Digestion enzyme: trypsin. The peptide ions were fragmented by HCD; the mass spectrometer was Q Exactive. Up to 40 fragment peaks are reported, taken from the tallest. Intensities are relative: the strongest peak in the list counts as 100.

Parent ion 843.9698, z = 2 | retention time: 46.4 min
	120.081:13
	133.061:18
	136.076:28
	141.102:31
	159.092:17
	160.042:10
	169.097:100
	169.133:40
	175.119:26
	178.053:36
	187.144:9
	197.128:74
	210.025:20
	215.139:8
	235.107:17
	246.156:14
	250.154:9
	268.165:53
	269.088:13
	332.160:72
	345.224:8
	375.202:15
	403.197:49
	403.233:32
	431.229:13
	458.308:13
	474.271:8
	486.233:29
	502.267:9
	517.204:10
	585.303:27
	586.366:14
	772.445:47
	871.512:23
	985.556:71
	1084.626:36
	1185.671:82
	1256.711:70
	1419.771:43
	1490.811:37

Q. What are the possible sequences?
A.
1. VPAYATVNVWQLVAR, probability 99%

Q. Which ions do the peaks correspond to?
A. {"175.119": "y_1 +R", "246.156": "y_2 +A", "345.224": "y_3 +V", "458.308": "y_4 +L", "586.366": "y_5 +Q", "772.445": "y_6 +W", "871.512": "y_7 +V", "985.556": "y_8 +N", "1084.626": "y_9 +V", "1185.671": "y_10 +T", "1256.711": "y_11 +A", "1419.771": "y_12 +Y", "1490.811": "y_13 +A", "197.128": "b_2 +VP", "268.165": "b_3 +A", "431.229": "b_4 +Y", "502.267": "b_5 +A", "250.154": "b_3-18", "585.303": "b_6-18", "169.133": "a_2", "403.233": "a_4", "474.271": "a_5", "141.102": "int. PA-28", "169.097": "int. PA", "235.107": "int. AY", "332.160": "int. PAY", "403.197": "int. PAYA", "136.076": "Y immonium", "159.092": "W immonium"}

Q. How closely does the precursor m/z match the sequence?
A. Calculated m/z: 843.9699; error: -0.2 ppm.

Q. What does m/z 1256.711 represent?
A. The annotation at m/z 1256.711 is y_11, which stands for the last 11 residues (ATVNVWQLVAR), charge 1+.